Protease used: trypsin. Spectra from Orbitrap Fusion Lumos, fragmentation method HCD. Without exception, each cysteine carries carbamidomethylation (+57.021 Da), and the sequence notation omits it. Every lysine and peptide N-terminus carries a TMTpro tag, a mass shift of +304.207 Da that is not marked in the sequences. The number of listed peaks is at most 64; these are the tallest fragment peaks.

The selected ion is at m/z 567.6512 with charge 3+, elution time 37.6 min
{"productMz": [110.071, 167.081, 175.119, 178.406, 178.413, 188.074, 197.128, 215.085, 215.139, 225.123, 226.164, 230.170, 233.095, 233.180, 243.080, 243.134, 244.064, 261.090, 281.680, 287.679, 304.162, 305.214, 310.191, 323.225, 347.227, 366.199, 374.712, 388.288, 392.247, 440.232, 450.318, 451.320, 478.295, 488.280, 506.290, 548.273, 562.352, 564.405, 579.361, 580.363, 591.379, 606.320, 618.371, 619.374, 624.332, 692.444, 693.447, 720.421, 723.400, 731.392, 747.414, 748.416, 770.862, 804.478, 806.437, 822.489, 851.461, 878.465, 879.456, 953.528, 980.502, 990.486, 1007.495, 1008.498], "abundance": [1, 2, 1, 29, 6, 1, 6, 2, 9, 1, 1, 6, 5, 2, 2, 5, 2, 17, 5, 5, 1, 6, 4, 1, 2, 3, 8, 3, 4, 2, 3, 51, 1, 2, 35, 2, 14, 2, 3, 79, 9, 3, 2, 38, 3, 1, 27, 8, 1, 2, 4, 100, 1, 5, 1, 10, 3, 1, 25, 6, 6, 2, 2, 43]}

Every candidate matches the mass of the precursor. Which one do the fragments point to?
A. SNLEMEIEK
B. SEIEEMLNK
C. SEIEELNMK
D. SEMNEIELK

The answer is A. b and y ions matched: 13 for A, 3 for B, 3 for C and 7 for D.

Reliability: 0.99
Assigned peaks:
215.139,internal-LE-CO
225.123,internal-LE-H2O
226.164,y1++
233.095,internal-EM-CO
243.080,internal-EM-H2O
243.134,internal-LE
261.090,internal-EM
281.680,y2-H2O++
305.214,intact tag
347.227,y3++
392.247,b1
451.320,y1
478.295,a2
488.280,b2-H2O
506.290,b2
562.352,y2-H2O
580.363,y2
591.379,a3
619.374,b3
693.447,y3
720.421,a4
731.392,b4-NH3
748.416,b4
804.478,y4-H2O
822.489,y4
851.461,a5
879.456,b5
953.528,y5
980.502,a6
990.486,b6-H2O
1008.498,b6